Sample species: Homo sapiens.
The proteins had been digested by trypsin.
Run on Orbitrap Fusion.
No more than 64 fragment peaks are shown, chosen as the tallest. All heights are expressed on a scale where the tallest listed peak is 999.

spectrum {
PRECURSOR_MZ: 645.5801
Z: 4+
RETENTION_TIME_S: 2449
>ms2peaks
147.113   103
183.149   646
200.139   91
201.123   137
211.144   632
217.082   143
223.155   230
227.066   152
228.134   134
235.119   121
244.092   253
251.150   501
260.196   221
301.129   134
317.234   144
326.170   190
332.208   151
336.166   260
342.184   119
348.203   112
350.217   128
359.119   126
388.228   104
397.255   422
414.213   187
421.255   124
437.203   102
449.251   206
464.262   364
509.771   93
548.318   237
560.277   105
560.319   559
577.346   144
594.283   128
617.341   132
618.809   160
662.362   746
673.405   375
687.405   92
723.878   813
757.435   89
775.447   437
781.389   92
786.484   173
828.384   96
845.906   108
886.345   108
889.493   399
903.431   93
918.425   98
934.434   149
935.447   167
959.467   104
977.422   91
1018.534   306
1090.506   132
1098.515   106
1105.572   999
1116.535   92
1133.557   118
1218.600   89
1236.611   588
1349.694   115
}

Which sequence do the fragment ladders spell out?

Taking the precursor at m/z 645.5801 with its charge of 4+, we get a neutral mass of 2578.291 Da.

The y ladder begins at 19.018 (water plus a proton) and is read from the C-terminus:
y1 147.113: +128.095 = K
y2 260.196: +113.083 = L/I
y3 397.255: +137.059 = H
y4 560.319: +163.064 = Y
y5 673.405: +113.086 = L/I
y6 786.484: +113.079 = L/I
y? 1105.572: +319.088 = an unread stretch
y? 1236.611: +131.039 = M
y? 1349.694: +113.083 = L/I
What is left from the last y ion to MH+: 1229.60 = an unread stretch

b series | from N-terminus | start H+ (1.007):
b? 336.166: +335.159 = an unread stretch
b? 449.251: +113.085 = L/I
b? 548.318: +99.067 = V
b? 662.362: +114.044 = N
b? 775.447: +113.085 = L/I
b? 889.493: +114.046 = N
b? 1018.534: +129.041 = E
b? 1133.557: +115.023 = D

Joining the ladders at b 1133.557 and y 1349.694: 97.05 = P

From these steps alone: [335.159]LVNLNEDPLM[319.088]LLYHLK. I and L are not distinguished.

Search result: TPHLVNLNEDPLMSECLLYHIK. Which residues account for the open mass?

335.159 Da is TPH, whose residues add up to 335.159.
319.088 Da is SEC, whose residues add up to 319.084.
Its calculated mass is 2578.292 Da, and the precursor gives 2578.291.

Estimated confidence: 0.99
Peak annotations: {"147.113": "y1", "260.196": "y2", "397.255": "y3", "560.319": "y4", "673.405": "y5", "786.484": "y6", "1105.572": "y9", "1236.611": "y10", "618.809": "y10++", "1349.694": "y11", "723.878": "y12++", "959.467": "y16++", "336.166": "b3", "449.251": "b4", "548.318": "b5", "662.362": "b6", "775.447": "b7", "388.228": "b7++", "889.493": "b8", "1018.534": "b9", "509.771": "b9++", "1133.557": "b10", "781.389": "b14++", "845.906": "b15++", "1218.600": "y10-H2O", "757.435": "b7-H2O", "1116.535": "b10-NH3", "421.255": "a4", "183.149": "internal PL-CO", "200.139": "internal NL-CO", "211.144": "internal PL", "217.082": "internal SE", "223.155": "internal HL-CO", "228.134": "internal NL", "235.119": "internal PH", "244.092": "internal NE", "251.150": "internal HL", "301.129": "internal YH", "326.170": "internal DPL", "342.184": "internal PLM", "348.203": "internal PHL", "350.217": "internal HLV", "359.119": "internal NED", "414.213": "internal LYH", "464.262": "internal HLVN"}